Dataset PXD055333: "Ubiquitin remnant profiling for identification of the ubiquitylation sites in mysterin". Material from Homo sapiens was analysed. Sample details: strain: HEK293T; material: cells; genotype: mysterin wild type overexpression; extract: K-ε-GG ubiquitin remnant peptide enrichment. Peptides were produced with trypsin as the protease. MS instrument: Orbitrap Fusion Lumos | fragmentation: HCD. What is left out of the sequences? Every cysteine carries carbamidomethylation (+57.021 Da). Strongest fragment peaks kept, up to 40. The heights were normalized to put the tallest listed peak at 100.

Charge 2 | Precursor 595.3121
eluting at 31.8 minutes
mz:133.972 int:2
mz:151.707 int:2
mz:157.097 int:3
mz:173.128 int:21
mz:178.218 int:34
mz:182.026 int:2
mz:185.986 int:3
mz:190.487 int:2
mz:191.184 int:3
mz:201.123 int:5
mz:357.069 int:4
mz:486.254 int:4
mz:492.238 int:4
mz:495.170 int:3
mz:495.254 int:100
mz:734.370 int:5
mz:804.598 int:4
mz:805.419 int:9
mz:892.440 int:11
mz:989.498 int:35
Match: TVPSAK(+114.04)ETSR
P(correct): 0.99
Elemental formula: C48H84N16O19
Calculated monoisotopic mass: 1188.6099 Da
Error: -0.2 ppm
Bond coverage: 5 of 9
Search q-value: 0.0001
Protein match: Arginine/serine-rich protein 1 (RSRP1, Q9BUV0)
Precursor neutral mass: 1188.610 Da
Stretches of unproven order: T1-V2, E7-R10
Fragment annotation:
- 492.238: y4
- 734.370: y5
- 805.419: y6
- 892.440: y7
- 989.498: y8
- 495.254: y8(2+)
- 201.123: b2
- 486.254: y8-H2O(2+)
- 173.128: a2